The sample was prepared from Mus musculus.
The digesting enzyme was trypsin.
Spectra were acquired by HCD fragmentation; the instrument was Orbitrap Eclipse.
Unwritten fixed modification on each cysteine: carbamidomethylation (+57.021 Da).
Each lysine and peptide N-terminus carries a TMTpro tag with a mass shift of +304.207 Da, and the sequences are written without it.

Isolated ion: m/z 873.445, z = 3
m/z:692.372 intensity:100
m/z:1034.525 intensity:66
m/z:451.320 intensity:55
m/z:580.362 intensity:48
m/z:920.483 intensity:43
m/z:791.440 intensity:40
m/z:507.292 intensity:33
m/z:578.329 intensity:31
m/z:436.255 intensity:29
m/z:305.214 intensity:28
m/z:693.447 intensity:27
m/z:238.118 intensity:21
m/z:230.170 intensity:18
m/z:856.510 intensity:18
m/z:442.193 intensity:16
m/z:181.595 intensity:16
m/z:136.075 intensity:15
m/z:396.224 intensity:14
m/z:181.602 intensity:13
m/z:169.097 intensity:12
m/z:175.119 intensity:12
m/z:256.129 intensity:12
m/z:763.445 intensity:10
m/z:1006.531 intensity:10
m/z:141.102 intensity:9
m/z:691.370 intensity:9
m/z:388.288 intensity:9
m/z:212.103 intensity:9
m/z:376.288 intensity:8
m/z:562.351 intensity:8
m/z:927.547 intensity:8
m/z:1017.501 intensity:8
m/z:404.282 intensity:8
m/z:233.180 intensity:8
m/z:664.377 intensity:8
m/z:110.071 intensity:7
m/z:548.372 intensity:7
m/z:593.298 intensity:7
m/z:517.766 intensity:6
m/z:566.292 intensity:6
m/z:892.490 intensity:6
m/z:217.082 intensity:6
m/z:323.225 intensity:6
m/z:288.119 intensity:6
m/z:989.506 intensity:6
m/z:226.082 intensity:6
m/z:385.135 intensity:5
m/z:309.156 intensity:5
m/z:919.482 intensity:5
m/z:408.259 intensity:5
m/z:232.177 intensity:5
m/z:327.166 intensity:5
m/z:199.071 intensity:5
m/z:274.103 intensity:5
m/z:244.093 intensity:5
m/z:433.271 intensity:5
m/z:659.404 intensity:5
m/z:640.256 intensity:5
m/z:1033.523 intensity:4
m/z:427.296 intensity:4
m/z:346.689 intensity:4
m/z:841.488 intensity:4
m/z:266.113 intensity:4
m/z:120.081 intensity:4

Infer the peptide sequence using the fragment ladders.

The precursor has m/z 873.445 and charge 3+, which gives a neutral mass of 2617.313 Da.

Reading from the C-terminal end, the y series starts at water plus a proton (19.018):
y1 451.320: +432.302 = K(+304.21)
y2 580.362: +129.042 = E
y3 693.447: +113.085 = L/I
y4 856.510: +163.063 = Y
y5 927.547: +71.037 = A
From the final y ion to the whole peptide (MH+): 1690.77 = an unassigned stretch

From the N-terminus, the b series, with one proton (1.007) as its origin:
b1 436.255: +435.248 = M with the terminal +304.21
b2 507.292: +71.037 = A
b3 578.329: +71.037 = A
b4 692.372: +114.043 = N
b5 791.440: +99.068 = V
b6 920.483: +129.043 = E
b7 1034.525: +114.042 = N

Given the precursor mass, the b ion at 1034.525 and the y ion at 927.547 break bonds that are 657.26 apart: an unassigned stretch

These steps get as far as MAANVEN<gap 657.26>AYLEK, leaving the gaps open. I and L are not distinguished.

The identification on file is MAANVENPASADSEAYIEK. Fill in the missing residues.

657.26 = PASADSE (calculated 657.261)
Whole peptide: calculated 2617.319 Da, measured 2617.313.

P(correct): 99%
Explained peaks: 136.08 (imm(Y)), 141.10 (int(PA-CO)), 169.10 (int(PA)), 199.07 (int(SE-H2O)), 212.10 (int(NP)), 217.08 (int(SE)), 226.08 (int(EN-H2O)), 238.12 (int(PAS-H2O)), 244.09 (int(EN)), 256.13 (int(PAS)), 274.10 (int(SAD)), 288.12 (int(SEA)), 305.21 (whole tag), 327.17 (int(PASA)), 408.26 (a1), 436.26 (b1), 442.19 (int(PASAD)), 451.32 (y1), 507.29 (b2), 562.35 (y2-H2O), 578.33 (b3), 580.36 (y2), 664.38 (a4), 692.37 (b4), 693.45 (y3), 763.45 (a5), 791.44 (b5), 856.51 (y4), 892.49 (a6), 920.48 (b6), 927.55 (y5), 1006.53 (a7), 1017.50 (b7-NH3), 1034.53 (b7)